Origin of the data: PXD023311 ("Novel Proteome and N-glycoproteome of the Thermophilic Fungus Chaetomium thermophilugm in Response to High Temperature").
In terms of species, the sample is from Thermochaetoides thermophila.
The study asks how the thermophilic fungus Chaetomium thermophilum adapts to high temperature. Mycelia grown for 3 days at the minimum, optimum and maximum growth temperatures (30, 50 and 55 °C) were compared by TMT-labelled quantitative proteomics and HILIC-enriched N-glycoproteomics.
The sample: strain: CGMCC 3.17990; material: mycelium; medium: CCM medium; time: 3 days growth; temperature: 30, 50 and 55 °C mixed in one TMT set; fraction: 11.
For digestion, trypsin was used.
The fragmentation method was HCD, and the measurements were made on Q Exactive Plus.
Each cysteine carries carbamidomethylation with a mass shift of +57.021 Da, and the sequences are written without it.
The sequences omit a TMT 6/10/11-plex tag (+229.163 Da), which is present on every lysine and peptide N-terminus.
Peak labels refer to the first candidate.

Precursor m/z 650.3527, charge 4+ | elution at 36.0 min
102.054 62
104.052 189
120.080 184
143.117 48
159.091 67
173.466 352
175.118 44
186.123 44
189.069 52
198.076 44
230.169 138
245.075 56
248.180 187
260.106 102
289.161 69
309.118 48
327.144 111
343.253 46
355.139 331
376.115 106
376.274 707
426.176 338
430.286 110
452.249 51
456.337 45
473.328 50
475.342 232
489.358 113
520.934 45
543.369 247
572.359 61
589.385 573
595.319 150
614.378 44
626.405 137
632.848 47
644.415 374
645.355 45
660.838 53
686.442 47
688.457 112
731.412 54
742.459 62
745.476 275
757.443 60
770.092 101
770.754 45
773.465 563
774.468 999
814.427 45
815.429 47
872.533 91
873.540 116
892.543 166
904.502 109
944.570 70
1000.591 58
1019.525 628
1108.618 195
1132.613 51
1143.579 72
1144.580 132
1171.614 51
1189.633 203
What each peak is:
- y_1, 376.274
- y_2, 475.342
- y_3, 589.385
- y_4, 688.457
- y_5, 745.476
- y_6, 892.543
- y_8, 1108.618
- b_2, 430.286
- b_3, 543.369
- b_4, 644.415
- b_6, 904.502
- b_7, 1019.525
- b_8, 1132.613
- b_9, 1189.633
- y_3-17, 572.359
- b_4-18, 626.405
- b_5-18, 757.443
- b_9-18, 1171.614
- int. GM, 189.069
- int. ED, 245.075
- int. GMA, 260.106
- int. MED, 376.115
- imm. E, 102.054
- imm. M, 104.052
- imm. F, 120.080
- whole tag, 230.169
Proposed peptide: TVLTMEDLGMAVSEFGVNVK, 0.99
Backbone bonds with an ion: 14 of 19
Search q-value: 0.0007
From protein: Transcription initiation factor TFIID subunit 10 (CTHT_0007610, G0RYR4)
Organism: Chaetomium thermophilum
Precursor neutral mass: 2597.382 Da
Order taken from the database: T1-V2, M5-E6, M10-V12, S13-E14